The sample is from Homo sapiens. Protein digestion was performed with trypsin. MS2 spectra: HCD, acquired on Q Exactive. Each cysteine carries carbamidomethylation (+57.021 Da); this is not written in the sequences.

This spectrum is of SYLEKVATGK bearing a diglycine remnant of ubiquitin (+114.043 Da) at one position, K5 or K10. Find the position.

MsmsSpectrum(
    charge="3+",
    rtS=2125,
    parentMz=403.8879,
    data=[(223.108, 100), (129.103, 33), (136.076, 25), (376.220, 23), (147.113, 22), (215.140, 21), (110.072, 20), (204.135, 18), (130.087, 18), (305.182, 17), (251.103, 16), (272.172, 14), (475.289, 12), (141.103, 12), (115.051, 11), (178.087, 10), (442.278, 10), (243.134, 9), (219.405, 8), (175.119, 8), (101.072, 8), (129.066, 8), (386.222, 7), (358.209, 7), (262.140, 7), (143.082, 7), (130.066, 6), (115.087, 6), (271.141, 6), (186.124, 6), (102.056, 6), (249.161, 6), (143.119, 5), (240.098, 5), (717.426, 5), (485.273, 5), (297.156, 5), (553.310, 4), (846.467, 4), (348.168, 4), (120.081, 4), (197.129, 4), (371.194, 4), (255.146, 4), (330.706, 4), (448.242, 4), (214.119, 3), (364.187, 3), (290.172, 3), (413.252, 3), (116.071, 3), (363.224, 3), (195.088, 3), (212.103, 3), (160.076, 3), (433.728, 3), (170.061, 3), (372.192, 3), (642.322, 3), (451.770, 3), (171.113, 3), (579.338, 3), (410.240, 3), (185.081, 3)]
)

Putting the modification on K5 matches y1 at 147.113, y2 at 204.135 and y4 at 376.220; putting it on K10 does not. SYLEK(+114.04)VATGK, modified at K5.

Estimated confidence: firm
Assignments:
* 223.108 = a2
* 129.103 = y1-18
* 136.076 = imm Y
* 376.220 = y4
* 147.113 = y1
* 215.140 = int LE-28
* 204.135 = y2
* 130.087 = y1-17
* 305.182 = y3
* 251.103 = b2
* 475.289 = y5
* 243.134 = int LE
* 358.209 = y4-18
* 186.124 = y2-18
* 102.056 = imm E
* 143.119 = int VA-28
* 717.426 = y6
* 485.273 = int LEK(+114.04)
* 846.467 = y7
* 364.187 = b3
* 413.252 = int K(+114.04)VA
* 372.192 = int EK(+114.04)
* 171.113 = int VA